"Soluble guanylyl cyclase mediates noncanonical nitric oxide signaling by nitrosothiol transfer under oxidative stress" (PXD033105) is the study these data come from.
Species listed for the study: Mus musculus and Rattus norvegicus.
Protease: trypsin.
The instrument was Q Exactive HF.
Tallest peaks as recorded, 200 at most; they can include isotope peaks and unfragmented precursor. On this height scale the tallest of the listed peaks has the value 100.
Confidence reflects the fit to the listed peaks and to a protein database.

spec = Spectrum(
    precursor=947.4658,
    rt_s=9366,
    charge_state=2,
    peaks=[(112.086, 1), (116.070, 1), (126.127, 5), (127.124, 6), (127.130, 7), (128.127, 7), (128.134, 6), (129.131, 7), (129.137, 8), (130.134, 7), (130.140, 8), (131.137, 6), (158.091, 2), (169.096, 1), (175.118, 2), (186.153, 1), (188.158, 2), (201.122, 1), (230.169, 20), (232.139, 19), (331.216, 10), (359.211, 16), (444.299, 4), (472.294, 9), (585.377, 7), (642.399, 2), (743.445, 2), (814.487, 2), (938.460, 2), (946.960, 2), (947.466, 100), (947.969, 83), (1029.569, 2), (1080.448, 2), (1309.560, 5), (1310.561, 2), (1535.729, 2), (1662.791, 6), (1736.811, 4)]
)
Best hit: [TMT6plex]-EILGTAQSVGC[Methylthio]NVDGR
Confidence in the match: 0.99
Formula: C74[13C]4H133N22[15N]O27S2; Theoretical neutral mass: 1892.9287 Da; Mass error: -6.2 ppm; Matched intensity: 97%; Backbone bonds with an ion: 9 of 15; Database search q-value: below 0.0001
Assignments: 947.47 is prec^2 | 947.97 is prec^2 iso1 | 230.17 is whole tag | 232.14 is y2 | 359.21 is b1 | 331.22 is a1 | 472.29 is b2 | 130.14 is reporter ion | 129.14 is reporter ion | 127.13 is reporter ion | 128.13 is reporter ion | 130.13 is reporter ion | 129.13 is reporter ion | 585.38 is b3 | 128.13 is reporter ion | 131.14 is reporter ion | 127.12 is reporter ion | 1662.79 is b14 | 126.13 is reporter ion | 1309.56 is y13 | 444.30 is a2 | 1310.56 is y13 iso1 | 1080.45 is y10 | 1535.73 is y15 | 743.45 is b5 | 642.40 is b4 | 938.46 is prec-18^2 | 814.49 is b6 | 1029.57 is b8 | 158.09 is y1-17 | 175.12 is y1 | 112.09 is imm R-17